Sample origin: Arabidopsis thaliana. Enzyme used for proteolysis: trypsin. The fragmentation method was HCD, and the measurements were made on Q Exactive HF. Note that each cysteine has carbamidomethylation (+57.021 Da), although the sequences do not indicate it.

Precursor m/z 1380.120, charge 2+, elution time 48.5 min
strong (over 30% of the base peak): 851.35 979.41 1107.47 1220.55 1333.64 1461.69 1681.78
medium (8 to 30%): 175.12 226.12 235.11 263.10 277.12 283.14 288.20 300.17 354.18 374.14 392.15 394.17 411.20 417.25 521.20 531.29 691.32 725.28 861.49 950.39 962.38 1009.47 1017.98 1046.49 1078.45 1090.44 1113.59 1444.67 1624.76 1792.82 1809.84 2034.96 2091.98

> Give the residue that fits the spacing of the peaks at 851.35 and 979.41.
The peaks are 128.06 apart, matching glutamine (Q) with residue mass 128.06.

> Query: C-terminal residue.
R, arginine.

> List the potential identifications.
EFDFEGPQQGYQLLQQCCNELR, 99%

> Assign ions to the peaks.
- 175.12: y1
- 288.20: y2
- 417.25: y3
- 531.29: y4
- 691.32: y5
- 851.35: y6
- 979.41: y7
- 1107.47: y8
- 1220.55: y9
- 1333.64: y10
- 1461.69: y11
- 1624.76: y12
- 1681.78: y13
- 1809.84: y14
- 2034.96: y16
- 1017.98: y16^2
- 2091.98: y17
- 1046.49: y17^2
- 277.12: b2
- 392.15: b3
- 725.28: b6
- 950.39: b8
- 1078.45: b9
- 962.38: y7-NH3
- 1090.44: y8-NH3
- 1444.67: y11-NH3
- 1792.82: y14-NH3
- 1009.47: y16-NH3^2
- 374.14: b3-H2O
- 521.20: b4-H2O
- 226.12: internal PQ
- 235.11: internal FD-CO
- 263.10: internal FD
- 283.14: internal GPQ
- 354.18: internal PQQ
- 411.20: internal GPQQ

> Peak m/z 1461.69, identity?
m/z 1461.69 is due to y11, that is, the last 11 residues (QLLQQCCNELR), charge 1+.